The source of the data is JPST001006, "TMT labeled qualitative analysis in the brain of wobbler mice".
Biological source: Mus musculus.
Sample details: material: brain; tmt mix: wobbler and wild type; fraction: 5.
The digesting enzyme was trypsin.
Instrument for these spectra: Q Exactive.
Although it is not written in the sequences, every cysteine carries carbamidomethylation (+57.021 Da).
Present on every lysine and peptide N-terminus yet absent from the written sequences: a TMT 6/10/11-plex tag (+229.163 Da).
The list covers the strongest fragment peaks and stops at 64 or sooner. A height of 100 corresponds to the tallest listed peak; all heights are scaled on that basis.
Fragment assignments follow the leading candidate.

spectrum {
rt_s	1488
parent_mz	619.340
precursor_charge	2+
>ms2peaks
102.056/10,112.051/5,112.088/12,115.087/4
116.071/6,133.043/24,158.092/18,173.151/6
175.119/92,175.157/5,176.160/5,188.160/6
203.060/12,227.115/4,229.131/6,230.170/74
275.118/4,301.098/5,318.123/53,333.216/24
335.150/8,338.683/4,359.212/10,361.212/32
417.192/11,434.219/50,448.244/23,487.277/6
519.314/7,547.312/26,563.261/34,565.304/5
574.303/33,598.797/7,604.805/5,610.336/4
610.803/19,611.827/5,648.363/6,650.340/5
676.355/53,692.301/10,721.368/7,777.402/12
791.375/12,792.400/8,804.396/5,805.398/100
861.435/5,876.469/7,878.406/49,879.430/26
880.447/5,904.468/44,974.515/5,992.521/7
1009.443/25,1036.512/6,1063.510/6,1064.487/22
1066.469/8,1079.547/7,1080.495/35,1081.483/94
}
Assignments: 102.056 is Imm-E | 112.088 is Imm-R-NH3 | 158.092 is y1-NH3 | 175.119 is y1 | 229.131 is y2-NH3 | 230.170 is tag ion | 359.212 is b1 | 487.277 is b2 | 610.336 is precursor-H2O^2 | 650.340 is b3 | 721.368 is b4 | 792.400 is b5 | 861.435 is b6-H2O | 879.430 is b6 | 974.515 is b7-H2O | 992.521 is b7
Match: EQYAASLAR
Confidence in the match: 0.99
PTMs: only the fixed ones
Calculated mass: 1236.6665 Da
Share of listed intensity explained: 24%
Organism: Mus musculus
Observed mass: 1236.665 Da
Likely co-fragmented peptide: MSVEEVCR (2+), giving 335.150 is y2 | 434.219 is y3 | 448.244 is b2 | 547.312 is b3 | 563.261 is y4 | 676.355 is b4 | 692.301 is y5 | 791.375 is y6 | 805.398 is b5 | 878.406 is y7 | 904.468 is b6 | 1064.487 is b7